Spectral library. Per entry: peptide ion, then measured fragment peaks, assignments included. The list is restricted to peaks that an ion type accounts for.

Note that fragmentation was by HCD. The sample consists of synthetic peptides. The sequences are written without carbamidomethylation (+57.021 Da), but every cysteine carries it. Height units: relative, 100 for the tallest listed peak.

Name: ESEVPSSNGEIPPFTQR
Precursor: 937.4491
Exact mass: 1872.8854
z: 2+
ProductMz | I(rel) | ion
745.398 | 100 | y6+
1429.706 | 56 | y13+
328.114 | 26 | b3-H2O+
728.375 | 19 | y6-NH3+
199.071 | 16 | b2-H2O+
858.478 | 16 | y7+
572.230 | 14 | PSSNGE internal
102.054 | 12 | a1+
346.124 | 12 | b3+
1044.545 | 12 | y9+
648.345 | 10 | y5+
175.118 | 9 | y1+
1332.655 | 8 | y12+
1245.619 | 7 | y11+
217.082 | 7 | b2+
185.091 | 5 | PS internal
229.117 | 4 | EV internal
404.222 | 4 | y3+
300.155 | 4 | GEI internal
157.096 | 2 | PS-CO internal
END
P(correct): 99%

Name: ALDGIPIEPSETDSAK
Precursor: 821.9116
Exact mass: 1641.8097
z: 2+
ProductMz | I(rel) | ion
1173.562 | 100 | y11+
357.176 | 49 | b4+
834.383 | 43 | y8+
442.265 | 27 | a5+
286.139 | 18 | LDG internal
963.425 | 14 | y9+
587.285 | 13 | y11++
185.128 | 13 | b2+
157.133 | 10 | a2+
340.186 | 9 | PIE internal
183.149 | 9 | IP-CO internal
314.134 | 7 | EPS internal
211.144 | 7 | IP internal
300.155 | 6 | b3+
945.415 | 6 | y9-H2O+
470.260 | 6 | b5+
1155.551 | 5 | y11-H2O+
521.256 | 5 | y5+
530.208 | 5 | PSETD internal
1076.509 | 4 | y10+
816.375 | 3 | y8-H2O+
329.181 | 3 | a4+
305.181 | 2 | y3+
339.166 | 2 | b4-H2O+
143.118 | 2 | GI-CO internal
650.298 | 2 | y6+
737.334 | 2 | y7+
420.208 | 2 | y4+
653.318 | 2 | PIEPSE internal
171.113 | 1 | GI internal
415.185 | 1 | PSET internal
296.125 | 1 | EPS-H2O internal
173.056 | 1 | DG internal
617.242 | 1 | PSETDS internal
END
P(correct): 99%